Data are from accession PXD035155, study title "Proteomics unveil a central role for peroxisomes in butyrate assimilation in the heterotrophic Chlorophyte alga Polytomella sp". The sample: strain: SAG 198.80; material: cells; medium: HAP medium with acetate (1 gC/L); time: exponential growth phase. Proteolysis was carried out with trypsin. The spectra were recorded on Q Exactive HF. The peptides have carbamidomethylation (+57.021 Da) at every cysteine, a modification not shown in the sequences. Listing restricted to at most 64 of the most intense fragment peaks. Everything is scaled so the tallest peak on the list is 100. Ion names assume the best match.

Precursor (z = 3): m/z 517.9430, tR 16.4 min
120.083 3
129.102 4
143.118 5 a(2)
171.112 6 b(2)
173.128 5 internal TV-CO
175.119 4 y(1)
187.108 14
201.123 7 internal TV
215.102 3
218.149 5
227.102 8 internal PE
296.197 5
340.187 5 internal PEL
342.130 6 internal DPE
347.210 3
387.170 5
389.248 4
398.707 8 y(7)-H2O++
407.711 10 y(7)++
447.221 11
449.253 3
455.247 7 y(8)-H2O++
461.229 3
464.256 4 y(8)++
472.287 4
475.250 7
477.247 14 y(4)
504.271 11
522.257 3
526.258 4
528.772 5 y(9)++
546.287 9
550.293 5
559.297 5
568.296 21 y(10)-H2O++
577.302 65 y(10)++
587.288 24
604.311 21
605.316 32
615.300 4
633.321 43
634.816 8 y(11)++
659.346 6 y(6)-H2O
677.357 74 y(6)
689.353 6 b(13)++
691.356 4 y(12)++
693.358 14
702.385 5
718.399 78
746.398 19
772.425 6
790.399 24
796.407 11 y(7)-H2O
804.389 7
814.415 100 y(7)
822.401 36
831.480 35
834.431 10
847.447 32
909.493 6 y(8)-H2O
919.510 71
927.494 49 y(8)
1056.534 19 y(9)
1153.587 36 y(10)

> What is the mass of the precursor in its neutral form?
The calculation (m/z − 1.00728) × 3 returns 1550.807 Da.

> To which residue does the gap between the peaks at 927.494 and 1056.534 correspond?
Difference 129.040, in line with glutamate (E) (residue mass 129.043).

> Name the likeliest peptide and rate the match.
VAIDPELHTVNSTR (0.99)
Looks chimeric with: DVEFVNDAK/2 at m/z 518.75, with b(2) = 215.102 | y(2) = 218.149 | y(4) = 447.221 | y(5) = 546.287 | y(6) = 693.358 | y(7) = 822.401